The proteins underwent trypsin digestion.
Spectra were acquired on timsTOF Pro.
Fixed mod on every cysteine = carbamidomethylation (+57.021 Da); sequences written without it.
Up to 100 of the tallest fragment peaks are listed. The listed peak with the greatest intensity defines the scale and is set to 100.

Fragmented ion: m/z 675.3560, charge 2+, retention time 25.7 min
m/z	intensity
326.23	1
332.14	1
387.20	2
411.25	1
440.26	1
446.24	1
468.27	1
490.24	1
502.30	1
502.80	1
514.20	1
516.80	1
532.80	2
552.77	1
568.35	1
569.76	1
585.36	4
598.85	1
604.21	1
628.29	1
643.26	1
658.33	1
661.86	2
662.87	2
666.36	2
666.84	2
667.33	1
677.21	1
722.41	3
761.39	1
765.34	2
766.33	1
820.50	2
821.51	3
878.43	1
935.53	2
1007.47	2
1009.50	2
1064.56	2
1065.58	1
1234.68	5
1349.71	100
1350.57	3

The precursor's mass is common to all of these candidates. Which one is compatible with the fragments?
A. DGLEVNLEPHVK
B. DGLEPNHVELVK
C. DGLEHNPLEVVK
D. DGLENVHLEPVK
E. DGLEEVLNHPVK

D

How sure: 99%
Assignments:
  1349.71 precursor
  1234.68 y11
  585.36 y5
  722.41 y6
  666.84 precursor-NH3²⁺
  1064.56 y9
  532.80 y9²⁺
  935.53 y8
  666.36 precursor-H2O²⁺
  765.34 b7
  1007.47 b9
  878.43 b8
  411.25 y7²⁺
  468.27 y8²⁺
  628.29 b6
  552.77 b10²⁺